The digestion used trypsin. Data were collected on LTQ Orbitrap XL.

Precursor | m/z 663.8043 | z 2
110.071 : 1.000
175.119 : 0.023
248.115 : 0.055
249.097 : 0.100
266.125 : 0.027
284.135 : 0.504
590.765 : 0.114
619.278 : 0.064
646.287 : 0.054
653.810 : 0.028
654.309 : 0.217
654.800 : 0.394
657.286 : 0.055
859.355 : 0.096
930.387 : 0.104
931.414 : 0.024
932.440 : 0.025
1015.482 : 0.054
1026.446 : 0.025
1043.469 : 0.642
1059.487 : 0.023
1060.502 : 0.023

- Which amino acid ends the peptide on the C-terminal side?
  Alanine [A].

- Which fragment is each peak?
    284.135 y3+
  657.286 b5+
  859.355 b7+
  930.387 b8+
  1043.469 b9+
  590.765 b10++
  619.278 b11++
  266.125 y3-H2O+
  1026.446 b9-NH3+
  654.800 precursor-H2O++
  110.071 imm(H)

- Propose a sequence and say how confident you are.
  {"QRQEDSDALHGA": "99%"}

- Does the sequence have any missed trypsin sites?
  The chain stayed uncut after R2, which makes 1.

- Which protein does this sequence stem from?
  Osmotically-inducible lipoprotein OsmE (PP_4855, Q88DH0), residues 102 to 113.

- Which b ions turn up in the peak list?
  b5, b7, b8, b9, b10 and b11.